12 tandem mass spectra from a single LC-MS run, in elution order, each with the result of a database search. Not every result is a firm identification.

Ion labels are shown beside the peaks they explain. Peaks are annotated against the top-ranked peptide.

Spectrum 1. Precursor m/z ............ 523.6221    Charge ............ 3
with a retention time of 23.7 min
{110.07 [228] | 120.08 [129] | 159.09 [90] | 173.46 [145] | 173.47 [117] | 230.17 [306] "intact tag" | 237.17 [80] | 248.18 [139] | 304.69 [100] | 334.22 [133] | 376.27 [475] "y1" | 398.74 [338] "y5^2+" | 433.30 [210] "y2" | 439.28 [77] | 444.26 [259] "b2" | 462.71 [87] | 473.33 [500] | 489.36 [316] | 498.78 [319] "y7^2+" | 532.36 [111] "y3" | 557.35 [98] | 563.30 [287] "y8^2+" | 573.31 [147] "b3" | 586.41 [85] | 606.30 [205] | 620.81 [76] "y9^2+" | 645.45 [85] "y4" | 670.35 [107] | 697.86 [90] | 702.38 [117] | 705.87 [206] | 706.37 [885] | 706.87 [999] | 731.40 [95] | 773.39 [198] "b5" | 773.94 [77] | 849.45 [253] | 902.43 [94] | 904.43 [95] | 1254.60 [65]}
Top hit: (tmt)-VDEAEELVGK(tmt) with a sodium ion in place of a proton (+21.982 Da) (unlocalised) (prob. 90%)

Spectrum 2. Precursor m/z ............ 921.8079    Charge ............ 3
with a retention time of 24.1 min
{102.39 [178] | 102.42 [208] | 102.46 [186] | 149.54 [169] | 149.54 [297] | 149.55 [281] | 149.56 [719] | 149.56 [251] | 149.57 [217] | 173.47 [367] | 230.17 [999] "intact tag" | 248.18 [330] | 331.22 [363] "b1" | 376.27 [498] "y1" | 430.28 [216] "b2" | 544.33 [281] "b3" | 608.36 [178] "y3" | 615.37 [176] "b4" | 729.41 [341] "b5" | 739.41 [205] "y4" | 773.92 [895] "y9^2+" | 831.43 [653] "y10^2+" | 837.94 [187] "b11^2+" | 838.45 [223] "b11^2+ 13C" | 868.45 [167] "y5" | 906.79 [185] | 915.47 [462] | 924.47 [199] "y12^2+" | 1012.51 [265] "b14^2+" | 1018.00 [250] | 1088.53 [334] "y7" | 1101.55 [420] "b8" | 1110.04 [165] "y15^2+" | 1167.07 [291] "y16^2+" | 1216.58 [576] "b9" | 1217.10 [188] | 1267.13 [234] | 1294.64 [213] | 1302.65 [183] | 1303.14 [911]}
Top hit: (tmt)-TVNANWADDTK(tmt)GYEMTMK(tmt) with an M+1 precursor (prob. 99%)

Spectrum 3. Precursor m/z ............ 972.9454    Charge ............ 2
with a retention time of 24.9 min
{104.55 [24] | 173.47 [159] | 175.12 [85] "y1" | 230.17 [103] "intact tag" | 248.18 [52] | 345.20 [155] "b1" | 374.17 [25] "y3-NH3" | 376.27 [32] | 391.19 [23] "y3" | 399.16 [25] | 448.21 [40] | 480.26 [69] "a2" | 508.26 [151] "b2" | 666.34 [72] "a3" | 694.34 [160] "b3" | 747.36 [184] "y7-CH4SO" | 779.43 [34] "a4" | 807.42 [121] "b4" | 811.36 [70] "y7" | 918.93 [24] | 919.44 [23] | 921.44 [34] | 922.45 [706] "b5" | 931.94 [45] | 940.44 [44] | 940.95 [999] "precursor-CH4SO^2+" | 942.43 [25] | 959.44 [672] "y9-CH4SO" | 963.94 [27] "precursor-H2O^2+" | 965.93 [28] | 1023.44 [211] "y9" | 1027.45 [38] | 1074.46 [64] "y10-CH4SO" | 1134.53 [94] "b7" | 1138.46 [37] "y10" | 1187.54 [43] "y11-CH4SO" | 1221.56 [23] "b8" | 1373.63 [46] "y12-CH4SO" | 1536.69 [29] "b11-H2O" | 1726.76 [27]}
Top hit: (tmt)-DYWIDPDSVSM(ox)SER (prob. 99%)

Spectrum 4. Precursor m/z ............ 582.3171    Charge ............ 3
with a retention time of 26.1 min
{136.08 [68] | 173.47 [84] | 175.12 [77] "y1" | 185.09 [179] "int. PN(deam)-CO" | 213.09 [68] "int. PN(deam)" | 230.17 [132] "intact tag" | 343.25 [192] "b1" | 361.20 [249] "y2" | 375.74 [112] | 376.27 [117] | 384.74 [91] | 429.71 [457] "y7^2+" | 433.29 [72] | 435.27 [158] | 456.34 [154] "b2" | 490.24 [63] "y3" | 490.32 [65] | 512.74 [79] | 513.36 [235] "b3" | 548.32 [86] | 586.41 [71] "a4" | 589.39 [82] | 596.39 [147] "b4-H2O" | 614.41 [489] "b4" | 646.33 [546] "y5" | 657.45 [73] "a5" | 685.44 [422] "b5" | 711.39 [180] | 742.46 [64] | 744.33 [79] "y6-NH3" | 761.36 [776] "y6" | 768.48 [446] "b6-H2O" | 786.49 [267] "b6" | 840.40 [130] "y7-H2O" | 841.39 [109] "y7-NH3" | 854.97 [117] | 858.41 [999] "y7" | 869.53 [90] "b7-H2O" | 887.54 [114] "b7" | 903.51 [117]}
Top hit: (tmt)-ILGTATTPN(deam)GVEWR (prob. 99%)

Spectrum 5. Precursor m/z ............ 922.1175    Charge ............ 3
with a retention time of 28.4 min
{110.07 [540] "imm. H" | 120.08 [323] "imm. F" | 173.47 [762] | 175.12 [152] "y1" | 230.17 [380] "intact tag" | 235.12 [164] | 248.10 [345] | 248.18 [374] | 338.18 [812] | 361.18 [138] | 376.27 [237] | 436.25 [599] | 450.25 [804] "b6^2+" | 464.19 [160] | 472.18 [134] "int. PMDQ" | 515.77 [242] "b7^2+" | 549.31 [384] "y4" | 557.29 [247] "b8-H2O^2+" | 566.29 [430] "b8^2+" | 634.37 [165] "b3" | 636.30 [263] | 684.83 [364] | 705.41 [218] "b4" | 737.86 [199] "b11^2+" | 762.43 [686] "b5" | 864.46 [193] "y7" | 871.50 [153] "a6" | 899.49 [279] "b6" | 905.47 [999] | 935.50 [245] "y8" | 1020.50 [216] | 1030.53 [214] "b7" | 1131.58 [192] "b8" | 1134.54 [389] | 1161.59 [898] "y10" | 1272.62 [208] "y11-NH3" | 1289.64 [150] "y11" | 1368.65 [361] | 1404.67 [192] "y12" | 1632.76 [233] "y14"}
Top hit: (tmt)-IYQAGHMTPMDQPEASLDFLNR with an M+1 precursor (prob. 99%)

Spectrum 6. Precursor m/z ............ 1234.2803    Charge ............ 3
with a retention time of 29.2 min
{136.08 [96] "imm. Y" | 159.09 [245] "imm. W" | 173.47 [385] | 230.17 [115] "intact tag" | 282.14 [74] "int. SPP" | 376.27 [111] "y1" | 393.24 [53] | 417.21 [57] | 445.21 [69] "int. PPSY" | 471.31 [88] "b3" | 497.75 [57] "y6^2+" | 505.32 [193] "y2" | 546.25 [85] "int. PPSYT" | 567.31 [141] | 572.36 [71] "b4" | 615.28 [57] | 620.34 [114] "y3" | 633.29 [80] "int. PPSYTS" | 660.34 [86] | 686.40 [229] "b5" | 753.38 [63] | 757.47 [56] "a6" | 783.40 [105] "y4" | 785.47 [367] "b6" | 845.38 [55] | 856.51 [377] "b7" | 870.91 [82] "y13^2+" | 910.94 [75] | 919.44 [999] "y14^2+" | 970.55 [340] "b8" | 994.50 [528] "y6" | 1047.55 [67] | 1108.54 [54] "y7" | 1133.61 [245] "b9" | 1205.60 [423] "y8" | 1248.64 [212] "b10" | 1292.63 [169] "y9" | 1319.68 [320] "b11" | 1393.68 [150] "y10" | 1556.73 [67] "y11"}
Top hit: (tmt)-GLATNVANYN(deam)AWSIASPPSYTSPNPNYDEK(tmt) (prob. 99%)

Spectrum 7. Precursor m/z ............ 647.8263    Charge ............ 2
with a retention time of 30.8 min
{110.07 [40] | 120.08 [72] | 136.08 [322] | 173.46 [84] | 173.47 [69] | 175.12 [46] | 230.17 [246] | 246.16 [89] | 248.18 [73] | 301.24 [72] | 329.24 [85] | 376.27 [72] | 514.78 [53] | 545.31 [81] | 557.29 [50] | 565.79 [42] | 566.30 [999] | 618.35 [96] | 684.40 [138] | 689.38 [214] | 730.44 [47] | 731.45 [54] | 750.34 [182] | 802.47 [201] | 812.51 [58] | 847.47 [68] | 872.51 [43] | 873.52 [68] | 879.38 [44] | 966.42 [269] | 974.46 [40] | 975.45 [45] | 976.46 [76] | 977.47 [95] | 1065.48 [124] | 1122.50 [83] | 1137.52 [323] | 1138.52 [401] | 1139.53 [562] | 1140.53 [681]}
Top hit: unknown

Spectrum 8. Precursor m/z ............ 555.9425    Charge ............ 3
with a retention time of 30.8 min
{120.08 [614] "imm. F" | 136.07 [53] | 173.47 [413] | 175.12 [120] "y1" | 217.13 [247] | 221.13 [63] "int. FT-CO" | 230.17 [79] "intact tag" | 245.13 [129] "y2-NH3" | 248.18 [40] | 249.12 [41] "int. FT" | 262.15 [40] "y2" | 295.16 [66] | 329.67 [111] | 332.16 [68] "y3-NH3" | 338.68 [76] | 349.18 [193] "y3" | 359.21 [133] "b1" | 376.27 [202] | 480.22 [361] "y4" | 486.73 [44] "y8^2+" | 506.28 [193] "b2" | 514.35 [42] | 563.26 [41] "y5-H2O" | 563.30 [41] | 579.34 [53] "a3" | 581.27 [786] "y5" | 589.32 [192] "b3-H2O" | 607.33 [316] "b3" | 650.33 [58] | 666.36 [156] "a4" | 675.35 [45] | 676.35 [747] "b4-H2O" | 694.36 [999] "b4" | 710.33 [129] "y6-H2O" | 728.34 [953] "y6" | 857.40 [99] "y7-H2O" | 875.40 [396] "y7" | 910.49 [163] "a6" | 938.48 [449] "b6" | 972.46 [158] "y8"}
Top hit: (tmt)-EFTSPFFTMSSR (prob. 99%)

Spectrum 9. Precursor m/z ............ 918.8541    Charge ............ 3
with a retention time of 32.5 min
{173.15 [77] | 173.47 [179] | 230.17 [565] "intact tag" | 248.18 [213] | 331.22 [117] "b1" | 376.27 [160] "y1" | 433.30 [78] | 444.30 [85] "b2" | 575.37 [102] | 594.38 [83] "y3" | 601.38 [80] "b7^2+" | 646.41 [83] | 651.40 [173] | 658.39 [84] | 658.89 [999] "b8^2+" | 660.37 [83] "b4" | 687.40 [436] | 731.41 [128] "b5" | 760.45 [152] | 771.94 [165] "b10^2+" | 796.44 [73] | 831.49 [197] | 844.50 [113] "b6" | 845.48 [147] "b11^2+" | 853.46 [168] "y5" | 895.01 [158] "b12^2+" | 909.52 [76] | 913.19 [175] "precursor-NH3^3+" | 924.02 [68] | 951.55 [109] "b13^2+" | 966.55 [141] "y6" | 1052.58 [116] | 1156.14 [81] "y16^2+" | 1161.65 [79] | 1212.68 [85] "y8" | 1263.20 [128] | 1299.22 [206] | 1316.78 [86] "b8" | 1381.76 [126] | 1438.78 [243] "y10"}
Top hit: (tmt)-TISEAIK(tmt)DPEFVISD(cam)FAK(tmt) (prob. 45%); something else (prob. 55%)

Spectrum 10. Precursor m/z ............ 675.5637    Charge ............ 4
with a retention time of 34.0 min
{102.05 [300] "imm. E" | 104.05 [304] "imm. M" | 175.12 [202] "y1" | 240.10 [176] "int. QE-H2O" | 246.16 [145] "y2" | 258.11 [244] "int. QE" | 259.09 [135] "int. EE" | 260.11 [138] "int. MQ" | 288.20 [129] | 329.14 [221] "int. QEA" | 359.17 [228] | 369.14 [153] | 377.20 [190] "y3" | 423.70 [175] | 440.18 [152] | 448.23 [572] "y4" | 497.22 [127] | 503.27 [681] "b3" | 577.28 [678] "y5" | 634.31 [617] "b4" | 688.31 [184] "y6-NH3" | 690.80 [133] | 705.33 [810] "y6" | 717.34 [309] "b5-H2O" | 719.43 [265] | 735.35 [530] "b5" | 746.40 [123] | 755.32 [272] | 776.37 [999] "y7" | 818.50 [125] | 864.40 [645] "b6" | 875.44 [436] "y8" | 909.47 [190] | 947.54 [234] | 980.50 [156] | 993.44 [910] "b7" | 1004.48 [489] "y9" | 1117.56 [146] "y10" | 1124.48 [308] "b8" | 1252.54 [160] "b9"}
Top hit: (tmt)-SADMTEEMQQEAIEVAQEAMAR with an M+2 precursor (prob. 99%)

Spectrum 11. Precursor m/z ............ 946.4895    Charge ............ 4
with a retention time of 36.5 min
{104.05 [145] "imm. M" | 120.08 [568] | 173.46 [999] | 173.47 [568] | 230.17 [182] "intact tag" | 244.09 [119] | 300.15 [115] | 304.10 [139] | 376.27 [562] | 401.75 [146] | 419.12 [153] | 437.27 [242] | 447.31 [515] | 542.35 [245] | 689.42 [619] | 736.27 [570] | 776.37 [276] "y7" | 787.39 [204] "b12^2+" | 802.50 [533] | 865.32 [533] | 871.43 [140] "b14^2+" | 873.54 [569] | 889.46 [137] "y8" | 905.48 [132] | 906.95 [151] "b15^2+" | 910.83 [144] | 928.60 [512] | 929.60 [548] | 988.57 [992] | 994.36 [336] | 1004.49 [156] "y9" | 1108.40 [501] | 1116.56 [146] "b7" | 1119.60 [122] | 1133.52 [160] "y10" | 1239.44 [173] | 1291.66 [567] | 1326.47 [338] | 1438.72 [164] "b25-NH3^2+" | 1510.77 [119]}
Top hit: (tmt)-HELAYC(cam)LGQTGNPAALAPLTEVLEDLGQDAMVR with an M+1 precursor (prob. 90%)

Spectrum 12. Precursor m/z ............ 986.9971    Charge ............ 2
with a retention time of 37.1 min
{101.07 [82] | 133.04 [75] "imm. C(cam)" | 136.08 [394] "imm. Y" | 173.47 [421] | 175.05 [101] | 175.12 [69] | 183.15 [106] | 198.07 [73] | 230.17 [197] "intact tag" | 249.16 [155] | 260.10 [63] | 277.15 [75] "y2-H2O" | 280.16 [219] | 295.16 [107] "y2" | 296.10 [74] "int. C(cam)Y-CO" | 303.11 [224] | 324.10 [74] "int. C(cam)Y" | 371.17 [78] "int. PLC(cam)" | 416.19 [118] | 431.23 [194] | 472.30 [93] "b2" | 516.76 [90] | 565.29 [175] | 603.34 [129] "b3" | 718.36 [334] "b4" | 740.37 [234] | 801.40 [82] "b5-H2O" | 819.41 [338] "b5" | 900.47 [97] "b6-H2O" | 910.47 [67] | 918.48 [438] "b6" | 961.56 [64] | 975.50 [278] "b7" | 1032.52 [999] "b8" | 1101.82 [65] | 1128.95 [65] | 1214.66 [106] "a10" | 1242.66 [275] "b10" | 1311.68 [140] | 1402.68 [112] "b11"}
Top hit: (tmt)-ELMN(deam)TVGGPLC(cam)YIYI (prob. 99%)

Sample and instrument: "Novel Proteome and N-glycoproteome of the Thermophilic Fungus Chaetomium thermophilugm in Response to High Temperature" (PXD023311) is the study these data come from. The specimen is from Thermochaetoides thermophila. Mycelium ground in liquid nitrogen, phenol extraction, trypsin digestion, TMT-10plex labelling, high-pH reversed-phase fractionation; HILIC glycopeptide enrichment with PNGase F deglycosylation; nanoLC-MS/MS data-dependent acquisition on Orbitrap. Sample conditions: strain: CGMCC 3.17990; material: mycelium; medium: CCM medium; time: 3 days growth; temperature: 30, 50 and 55 °C mixed in one TMT set; fraction: 3. Peptides were produced with trypsin as the protease. Spectra were acquired by HCD fragmentation; the instrument was Q Exactive Plus.